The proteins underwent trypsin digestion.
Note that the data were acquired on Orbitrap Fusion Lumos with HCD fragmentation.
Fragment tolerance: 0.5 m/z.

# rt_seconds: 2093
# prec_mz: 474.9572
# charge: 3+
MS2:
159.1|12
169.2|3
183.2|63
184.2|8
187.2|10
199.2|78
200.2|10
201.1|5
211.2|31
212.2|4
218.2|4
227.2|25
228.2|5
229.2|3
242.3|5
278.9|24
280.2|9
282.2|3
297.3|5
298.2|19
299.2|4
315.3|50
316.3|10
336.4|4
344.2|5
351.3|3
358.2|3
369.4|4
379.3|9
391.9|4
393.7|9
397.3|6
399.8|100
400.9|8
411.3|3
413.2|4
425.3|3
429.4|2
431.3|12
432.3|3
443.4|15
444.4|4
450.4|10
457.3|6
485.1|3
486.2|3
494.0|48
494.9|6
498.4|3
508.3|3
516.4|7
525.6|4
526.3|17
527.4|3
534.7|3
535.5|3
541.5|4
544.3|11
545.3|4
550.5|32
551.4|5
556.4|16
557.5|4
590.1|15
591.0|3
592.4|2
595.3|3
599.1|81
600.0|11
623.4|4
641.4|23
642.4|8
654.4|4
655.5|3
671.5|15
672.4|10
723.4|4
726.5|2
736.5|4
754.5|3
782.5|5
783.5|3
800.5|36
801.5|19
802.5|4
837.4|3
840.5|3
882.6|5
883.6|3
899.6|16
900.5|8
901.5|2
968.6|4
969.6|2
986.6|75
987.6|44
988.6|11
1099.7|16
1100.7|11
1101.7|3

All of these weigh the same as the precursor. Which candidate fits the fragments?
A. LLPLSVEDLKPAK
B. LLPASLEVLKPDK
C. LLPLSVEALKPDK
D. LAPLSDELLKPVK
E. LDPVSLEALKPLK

Answer: A
The matched b and y ions number 19 for A, 7 for B, 15 for C, 3 for D and 6 for E.

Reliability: 99%
Peak assignments: 218.2 y2, 315.3 y3, 443.4 y4, 556.4 y5, 278.9 y5^2, 671.5 y6, 336.4 y6^2, 800.5 y7, 899.6 y8, 450.4 y8^2, 986.6 y9, 494.0 y9^2, 1099.7 y10, 550.5 y10^2, 599.1 y11^2, 399.8 y11^3, 227.2 b2, 623.4 b6, 298.2 y3-NH3, 590.1 y11-H2O^2, 199.2 a2, 444.4 y4 isotope, 557.5 y5 isotope, 801.5 y7 isotope, 900.5 y8 isotope, 987.6 y9 isotope, 1100.7 y10 isotope